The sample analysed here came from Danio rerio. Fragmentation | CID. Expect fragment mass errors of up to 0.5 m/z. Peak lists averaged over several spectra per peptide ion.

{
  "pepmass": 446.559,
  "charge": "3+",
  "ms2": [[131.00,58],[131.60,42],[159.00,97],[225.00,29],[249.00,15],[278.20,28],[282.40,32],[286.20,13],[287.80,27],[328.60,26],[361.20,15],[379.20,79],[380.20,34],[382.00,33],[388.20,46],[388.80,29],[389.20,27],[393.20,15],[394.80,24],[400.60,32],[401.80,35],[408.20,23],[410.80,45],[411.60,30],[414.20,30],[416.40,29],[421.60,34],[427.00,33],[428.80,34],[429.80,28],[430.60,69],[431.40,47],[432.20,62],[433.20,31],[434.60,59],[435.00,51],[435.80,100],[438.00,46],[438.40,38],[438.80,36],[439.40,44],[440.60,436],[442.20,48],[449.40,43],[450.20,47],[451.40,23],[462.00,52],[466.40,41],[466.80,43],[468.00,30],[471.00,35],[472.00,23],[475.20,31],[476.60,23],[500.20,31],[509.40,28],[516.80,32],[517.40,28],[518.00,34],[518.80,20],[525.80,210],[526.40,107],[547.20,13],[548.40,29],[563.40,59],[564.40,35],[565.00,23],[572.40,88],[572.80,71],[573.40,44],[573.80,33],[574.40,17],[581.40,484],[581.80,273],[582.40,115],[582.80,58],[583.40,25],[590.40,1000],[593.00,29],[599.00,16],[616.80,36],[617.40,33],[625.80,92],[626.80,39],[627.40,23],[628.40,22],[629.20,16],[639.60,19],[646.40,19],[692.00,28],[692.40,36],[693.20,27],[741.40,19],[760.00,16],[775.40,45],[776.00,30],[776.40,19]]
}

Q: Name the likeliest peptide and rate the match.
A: SAETEKELATMK
Probability correct: 0.99
Close rivals: none found

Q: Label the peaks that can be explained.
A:
- b2, 159.00
- y2, 278.20
- b8-H2O²⁺, 435.80
- parent-H2O³⁺, 440.60
- y4, 450.20
- y9²⁺, 525.80
- y5, 563.40
- y10-H2O²⁺, 581.40
- y10²⁺, 590.40
- y11²⁺, 625.80
- y6, 692.40
- b7, 775.40

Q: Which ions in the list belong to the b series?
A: b2 and b7.